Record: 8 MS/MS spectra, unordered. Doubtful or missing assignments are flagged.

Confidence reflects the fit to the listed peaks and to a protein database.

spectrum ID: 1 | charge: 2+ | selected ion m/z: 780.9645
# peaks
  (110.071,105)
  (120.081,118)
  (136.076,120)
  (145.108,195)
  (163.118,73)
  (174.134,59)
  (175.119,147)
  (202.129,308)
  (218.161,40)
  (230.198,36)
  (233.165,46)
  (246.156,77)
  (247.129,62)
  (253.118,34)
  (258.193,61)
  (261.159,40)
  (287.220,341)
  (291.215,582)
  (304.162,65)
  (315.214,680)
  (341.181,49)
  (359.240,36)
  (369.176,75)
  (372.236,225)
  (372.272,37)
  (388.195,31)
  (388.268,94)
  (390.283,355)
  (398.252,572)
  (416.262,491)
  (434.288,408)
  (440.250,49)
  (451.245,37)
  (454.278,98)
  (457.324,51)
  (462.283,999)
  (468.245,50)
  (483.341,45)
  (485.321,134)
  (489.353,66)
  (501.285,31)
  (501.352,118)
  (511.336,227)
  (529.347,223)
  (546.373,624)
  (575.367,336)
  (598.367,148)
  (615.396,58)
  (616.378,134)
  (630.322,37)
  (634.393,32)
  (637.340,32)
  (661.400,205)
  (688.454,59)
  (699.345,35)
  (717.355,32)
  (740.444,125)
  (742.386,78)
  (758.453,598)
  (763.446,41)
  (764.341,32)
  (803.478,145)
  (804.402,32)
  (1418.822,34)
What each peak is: {"y1": 291.215, "y2": 390.283, "y3": 489.353, "y4": 546.373, "y5": 661.400, "y6": 758.453, "b1": 202.129, "b2": 315.214, "b3": 462.283, "b4": 575.367, "b5": 688.454, "b6": 803.478, "y2-H2O": 372.272, "y4-NH3": 529.347, "a1": 174.134, "a2": 287.220, "a3": 434.288, "internal-LF-CO": 233.165, "internal-LF": 261.159, "internal-PN(deam)GV": 369.176, "internal-PN(deam)GVV": 468.245, "imm(F)": 120.081, "whole tag": 145.108}
Best hit: (itraq4)-GLFIIDPN(deam)GVVK(itraq4) [0.99]

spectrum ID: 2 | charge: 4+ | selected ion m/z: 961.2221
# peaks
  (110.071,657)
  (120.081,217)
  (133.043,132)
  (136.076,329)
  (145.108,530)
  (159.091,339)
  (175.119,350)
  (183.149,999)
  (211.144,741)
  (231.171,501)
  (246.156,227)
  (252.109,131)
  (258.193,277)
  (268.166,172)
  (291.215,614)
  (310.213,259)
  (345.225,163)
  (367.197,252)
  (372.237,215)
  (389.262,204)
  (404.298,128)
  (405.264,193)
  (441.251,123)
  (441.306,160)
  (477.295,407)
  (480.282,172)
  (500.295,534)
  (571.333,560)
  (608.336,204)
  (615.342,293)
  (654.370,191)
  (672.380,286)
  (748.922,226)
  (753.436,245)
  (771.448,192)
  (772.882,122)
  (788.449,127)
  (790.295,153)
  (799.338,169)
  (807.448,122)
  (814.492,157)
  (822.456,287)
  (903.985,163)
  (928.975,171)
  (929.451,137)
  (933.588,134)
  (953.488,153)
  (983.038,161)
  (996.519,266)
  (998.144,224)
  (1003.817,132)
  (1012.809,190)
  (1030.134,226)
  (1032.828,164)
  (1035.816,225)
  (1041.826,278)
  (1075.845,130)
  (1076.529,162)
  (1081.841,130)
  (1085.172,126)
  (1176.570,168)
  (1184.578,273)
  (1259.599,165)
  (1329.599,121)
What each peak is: {"y2": 231.171, "y4": 441.306, "b1": 258.193, "b2": 372.237, "b3": 500.295, "b4": 571.333, "b5": 672.380, "b6": 771.448, "b10++": 615.342, "b13++": 748.922, "b14++": 822.456, "b15++": 903.985, "b17++": 996.519, "b18++": 1076.529, "b20++": 1184.578, "b26+++": 1012.809, "b27+++": 1041.826, "y7-H2O": 788.449, "b5-H2O": 654.370, "b6-H2O": 753.436, "internal-PI-CO": 183.149, "internal-PI": 211.144, "internal-NH": 252.109, "internal-PGL": 268.166, "internal-PIV": 310.213, "internal-MPIV": 441.251, "imm(H)": 110.071, "imm(F)": 120.081, "imm(C(cam))": 133.043, "imm(Y)": 136.076, "whole tag": 145.108}
Best hit: (itraq4)-LNQATVTSNRPGLFYGQC(cam)SEIC(cam)GSNHSFMPIVL [0.99]

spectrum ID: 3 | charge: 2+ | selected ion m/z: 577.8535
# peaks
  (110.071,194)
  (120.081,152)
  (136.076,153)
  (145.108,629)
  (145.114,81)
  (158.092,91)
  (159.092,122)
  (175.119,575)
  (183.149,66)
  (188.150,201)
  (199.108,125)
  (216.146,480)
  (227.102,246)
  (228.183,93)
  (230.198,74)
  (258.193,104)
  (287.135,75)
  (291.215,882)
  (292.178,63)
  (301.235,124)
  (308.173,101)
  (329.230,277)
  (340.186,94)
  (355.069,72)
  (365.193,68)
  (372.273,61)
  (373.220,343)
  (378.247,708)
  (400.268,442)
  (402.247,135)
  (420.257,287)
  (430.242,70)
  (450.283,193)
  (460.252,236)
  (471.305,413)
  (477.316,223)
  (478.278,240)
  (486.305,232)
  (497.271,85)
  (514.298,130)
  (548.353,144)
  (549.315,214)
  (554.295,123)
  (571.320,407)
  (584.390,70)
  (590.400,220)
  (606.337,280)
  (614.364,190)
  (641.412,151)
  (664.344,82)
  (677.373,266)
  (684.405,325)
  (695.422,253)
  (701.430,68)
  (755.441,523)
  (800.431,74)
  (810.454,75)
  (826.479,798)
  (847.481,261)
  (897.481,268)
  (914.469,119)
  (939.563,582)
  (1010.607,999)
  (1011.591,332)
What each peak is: {"y1": 175.119, "y4": 514.298, "y5": 571.320, "y6": 684.405, "y7": 755.441, "y8": 826.479, "y9": 939.563, "b1": 216.146, "b2": 329.230, "b3": 400.268, "b4": 471.305, "b5": 584.390, "b6": 641.412, "y1-NH3": 158.092, "y2-NH3": 287.135, "y4-NH3": 497.271, "y5-NH3": 554.295, "a1": 188.150, "a2": 301.235, "a3": 372.273, "internal-PIE": 340.186, "whole tag": 145.108}
Best hit: (itraq4)-AIAALGPIER [0.99]

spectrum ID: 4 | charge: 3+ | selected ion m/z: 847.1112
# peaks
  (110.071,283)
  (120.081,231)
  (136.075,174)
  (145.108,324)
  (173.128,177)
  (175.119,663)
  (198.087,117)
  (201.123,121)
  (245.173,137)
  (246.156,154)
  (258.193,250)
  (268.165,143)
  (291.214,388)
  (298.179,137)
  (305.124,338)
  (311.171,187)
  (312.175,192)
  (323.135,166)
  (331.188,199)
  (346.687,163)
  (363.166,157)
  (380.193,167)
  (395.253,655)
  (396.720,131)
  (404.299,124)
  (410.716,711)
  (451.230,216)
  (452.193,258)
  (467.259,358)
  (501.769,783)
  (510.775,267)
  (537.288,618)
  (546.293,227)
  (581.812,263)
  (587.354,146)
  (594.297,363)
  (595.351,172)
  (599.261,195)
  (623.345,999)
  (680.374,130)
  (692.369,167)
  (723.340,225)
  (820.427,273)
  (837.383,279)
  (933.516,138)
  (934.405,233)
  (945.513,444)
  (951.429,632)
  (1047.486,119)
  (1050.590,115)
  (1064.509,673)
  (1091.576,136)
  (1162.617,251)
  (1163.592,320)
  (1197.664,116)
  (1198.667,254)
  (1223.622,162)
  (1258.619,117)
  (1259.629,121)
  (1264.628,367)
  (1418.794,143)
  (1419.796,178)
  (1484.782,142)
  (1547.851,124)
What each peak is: {"y1": 175.119, "y2": 246.156, "y5": 594.297, "y6": 723.340, "y7": 837.383, "y8": 951.429, "y9": 1064.509, "y11": 1264.628, "b1": 258.193, "b2": 395.253, "b4": 623.345, "b4++": 312.175, "b5": 692.369, "b5++": 346.687, "b6": 820.427, "b6++": 410.716, "b7": 933.516, "b7++": 467.259, "b8++": 510.775, "b9": 1091.576, "b9++": 546.293, "b10": 1162.617, "b10++": 581.812, "y8-NH3": 934.405, "y9-NH3": 1047.486, "b8-H2O++": 501.769, "b9-H2O++": 537.288, "a4": 595.351, "internal-LS-CO": 173.128, "internal-S(-h2o)Q": 198.087, "internal-LS": 201.123, "internal-S(-h2o)QL": 311.171, "imm(H)": 110.071, "imm(F)": 120.081, "whole tag": 145.108}
Best hit: (itraq4)-LHPMS(-h2o)QLSAAITVLNNESNFAR [0.90]

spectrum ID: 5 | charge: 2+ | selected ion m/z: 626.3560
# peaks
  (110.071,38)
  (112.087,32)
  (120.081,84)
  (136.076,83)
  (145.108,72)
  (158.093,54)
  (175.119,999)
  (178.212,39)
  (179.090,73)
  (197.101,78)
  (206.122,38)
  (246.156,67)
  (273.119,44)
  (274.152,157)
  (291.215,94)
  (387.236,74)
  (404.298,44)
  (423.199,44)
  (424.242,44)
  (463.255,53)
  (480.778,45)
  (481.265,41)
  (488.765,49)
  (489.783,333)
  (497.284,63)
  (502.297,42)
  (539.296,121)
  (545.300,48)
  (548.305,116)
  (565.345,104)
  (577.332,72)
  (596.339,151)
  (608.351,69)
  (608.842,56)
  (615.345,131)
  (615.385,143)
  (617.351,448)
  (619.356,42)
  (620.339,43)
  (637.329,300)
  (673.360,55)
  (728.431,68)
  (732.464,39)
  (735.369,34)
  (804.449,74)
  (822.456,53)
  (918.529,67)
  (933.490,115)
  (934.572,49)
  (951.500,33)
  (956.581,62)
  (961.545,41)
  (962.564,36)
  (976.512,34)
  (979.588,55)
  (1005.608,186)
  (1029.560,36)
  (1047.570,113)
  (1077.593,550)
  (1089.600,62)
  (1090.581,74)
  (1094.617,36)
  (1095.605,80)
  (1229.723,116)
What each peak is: -
Best hit: not identified

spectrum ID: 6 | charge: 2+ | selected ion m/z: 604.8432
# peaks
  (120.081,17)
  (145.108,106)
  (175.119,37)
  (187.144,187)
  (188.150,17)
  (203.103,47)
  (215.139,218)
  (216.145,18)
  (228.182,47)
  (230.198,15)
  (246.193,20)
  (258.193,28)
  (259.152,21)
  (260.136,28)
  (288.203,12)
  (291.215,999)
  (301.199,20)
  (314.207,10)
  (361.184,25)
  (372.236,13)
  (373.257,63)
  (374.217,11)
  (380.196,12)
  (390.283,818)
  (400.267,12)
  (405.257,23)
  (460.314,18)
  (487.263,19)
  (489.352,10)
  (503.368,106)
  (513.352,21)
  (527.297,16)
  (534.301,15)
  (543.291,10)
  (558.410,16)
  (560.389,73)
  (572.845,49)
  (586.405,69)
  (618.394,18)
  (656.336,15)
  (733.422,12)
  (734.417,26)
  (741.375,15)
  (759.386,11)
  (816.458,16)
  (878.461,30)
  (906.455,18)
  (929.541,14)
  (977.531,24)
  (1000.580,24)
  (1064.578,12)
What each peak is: {"y1": 291.215, "y2": 405.257, "y3": 534.301, "y5": 734.417, "b1": 260.136, "b2": 361.184, "b4-H2O": 543.291, "internal-ISI": 314.207, "whole tag": 145.108}
Best hit: (itraq4)-DTISIENK(itraq4) as its M+1 isotope [0.85]; (itraq4)-ALM(ox)DEVVK(itraq4) [0.05]
The evidence is split between these peptides.

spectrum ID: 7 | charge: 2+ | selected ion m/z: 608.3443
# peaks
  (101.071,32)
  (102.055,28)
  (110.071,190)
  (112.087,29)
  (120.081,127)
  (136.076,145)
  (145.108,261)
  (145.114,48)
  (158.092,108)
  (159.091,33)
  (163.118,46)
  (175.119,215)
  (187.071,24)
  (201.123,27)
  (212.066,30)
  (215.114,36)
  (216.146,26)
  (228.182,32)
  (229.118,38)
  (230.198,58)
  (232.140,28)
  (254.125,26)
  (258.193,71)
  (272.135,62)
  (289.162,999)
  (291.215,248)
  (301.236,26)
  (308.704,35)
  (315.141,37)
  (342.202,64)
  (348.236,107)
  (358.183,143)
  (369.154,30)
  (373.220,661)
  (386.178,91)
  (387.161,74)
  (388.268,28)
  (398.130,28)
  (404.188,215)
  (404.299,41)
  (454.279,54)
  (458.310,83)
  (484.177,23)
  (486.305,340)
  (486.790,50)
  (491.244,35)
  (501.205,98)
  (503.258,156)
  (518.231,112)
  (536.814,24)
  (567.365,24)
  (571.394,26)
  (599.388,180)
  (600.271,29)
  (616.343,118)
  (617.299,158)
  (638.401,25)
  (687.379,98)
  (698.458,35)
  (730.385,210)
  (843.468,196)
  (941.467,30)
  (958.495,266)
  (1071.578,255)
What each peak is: {"y1": 175.119, "y2": 232.140, "y3": 289.162, "y4": 404.188, "y5": 518.231, "y6": 617.299, "y7": 730.385, "y8": 843.468, "y9": 958.495, "b1": 258.193, "b2": 373.220, "b3": 486.305, "b4": 599.388, "b5": 698.458, "y1-NH3": 158.092, "y2-NH3": 215.114, "y3-NH3": 272.135, "y4-H2O": 386.178, "y4-NH3": 387.161, "y5-NH3": 501.205, "y6-NH3": 600.271, "y9-NH3": 941.467, "a1": 230.198, "a3": 458.310, "a4": 571.394, "internal-DI-CO": 201.123, "internal-DI": 229.118, "internal-DIL": 342.202, "imm(R-NH3)": 112.087, "whole tag": 145.108}
Best hit: (itraq4)-IDILVNN(deam)GGR [0.99]

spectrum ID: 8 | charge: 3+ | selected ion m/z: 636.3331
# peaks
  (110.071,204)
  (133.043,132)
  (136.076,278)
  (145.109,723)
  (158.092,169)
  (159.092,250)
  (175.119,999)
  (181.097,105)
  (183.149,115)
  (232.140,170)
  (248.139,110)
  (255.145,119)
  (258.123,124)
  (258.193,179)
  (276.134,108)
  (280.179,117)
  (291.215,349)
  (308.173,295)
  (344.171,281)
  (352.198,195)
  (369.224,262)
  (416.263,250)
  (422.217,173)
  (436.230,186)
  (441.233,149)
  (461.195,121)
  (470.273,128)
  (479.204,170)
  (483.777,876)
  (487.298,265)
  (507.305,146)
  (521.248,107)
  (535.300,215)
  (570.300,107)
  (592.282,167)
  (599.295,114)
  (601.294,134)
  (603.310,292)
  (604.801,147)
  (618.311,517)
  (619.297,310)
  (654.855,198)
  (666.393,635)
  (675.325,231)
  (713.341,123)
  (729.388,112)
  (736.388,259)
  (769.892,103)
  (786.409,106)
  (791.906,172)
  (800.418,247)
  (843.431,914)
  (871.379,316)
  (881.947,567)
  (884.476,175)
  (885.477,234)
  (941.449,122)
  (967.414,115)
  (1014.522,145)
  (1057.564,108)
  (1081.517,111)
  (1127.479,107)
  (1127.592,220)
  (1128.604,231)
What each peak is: {"y1": 175.119, "y3": 369.224, "y4": 470.273, "y6": 666.393, "y9++": 483.777, "y13++": 654.855, "y14++": 736.388, "y15++": 800.418, "b1": 308.173, "b2": 436.230, "b3": 599.295, "b5": 713.341, "b7": 941.449, "b13++": 769.892, "y1-NH3": 158.092, "y2-NH3": 255.145, "y3-NH3": 352.198, "y15-NH3++": 791.906, "a1": 280.179, "imm(Y)": 136.076, "whole tag": 145.109}
Best hit: (itraq4)-YQYGGLN(deam)SGRPVTPPR [0.99]

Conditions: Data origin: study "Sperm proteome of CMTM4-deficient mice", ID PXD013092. The sample was taken from Mus musculus. The sample: material: sperm; itraq mix: Cmtm4 knockout and wild type. Proteolysis was carried out with trypsin. Measured on Q Exactive.